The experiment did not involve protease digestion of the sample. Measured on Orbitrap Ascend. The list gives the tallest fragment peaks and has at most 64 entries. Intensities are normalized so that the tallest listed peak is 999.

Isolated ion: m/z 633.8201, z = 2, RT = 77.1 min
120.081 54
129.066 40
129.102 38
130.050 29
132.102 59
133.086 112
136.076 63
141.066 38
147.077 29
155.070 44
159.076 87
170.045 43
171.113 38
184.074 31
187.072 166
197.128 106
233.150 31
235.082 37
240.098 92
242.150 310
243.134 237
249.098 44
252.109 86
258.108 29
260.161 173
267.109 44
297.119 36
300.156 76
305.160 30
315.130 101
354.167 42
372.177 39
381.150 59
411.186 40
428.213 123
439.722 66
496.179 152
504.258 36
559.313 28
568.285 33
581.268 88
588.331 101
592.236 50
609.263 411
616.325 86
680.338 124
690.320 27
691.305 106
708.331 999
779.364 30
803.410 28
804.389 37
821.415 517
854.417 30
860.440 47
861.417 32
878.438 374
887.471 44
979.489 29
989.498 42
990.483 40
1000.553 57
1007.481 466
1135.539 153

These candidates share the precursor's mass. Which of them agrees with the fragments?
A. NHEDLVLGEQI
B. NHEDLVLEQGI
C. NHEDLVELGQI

Option A. b and y ions that find a matching peak: 13 for A, 9 for B and 10 for C.

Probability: 99%
Annotated peaks: 132.10: y1+; 159.08: int(GE-CO); 171.11: int(LG); 187.07: int(GE); 235.08: b2-NH3+; 240.10: int(EQ-H2O); 242.15: y2-H2O+; 243.13: y2-NH3+; 249.10: int(HE-H2O); 252.11: b2+; 258.11: int(EQ); 260.16: y2+; 267.11: int(HE); 297.12: int(GEQ-H2O); 300.16: int(LGE); 315.13: int(GEQ); 372.18: y3-NH3+; 381.15: b3+; 428.21: y4-H2O+; 439.72: b8++; 496.18: b4+; 559.31: y5+; 568.29: y10-NH3++; 581.27: a5+; 592.24: b5-NH3+; 609.26: b5+; 680.34: a6+; 690.32: b6-H2O+; 691.31: b6-NH3+; 708.33: b6+; 803.41: b7-H2O+; 804.39: b7-NH3+; 821.42: b7+; 861.42: b8-NH3+; 878.44: b8+; 979.49: a9+; 1007.48: b9+; 1135.54: b10+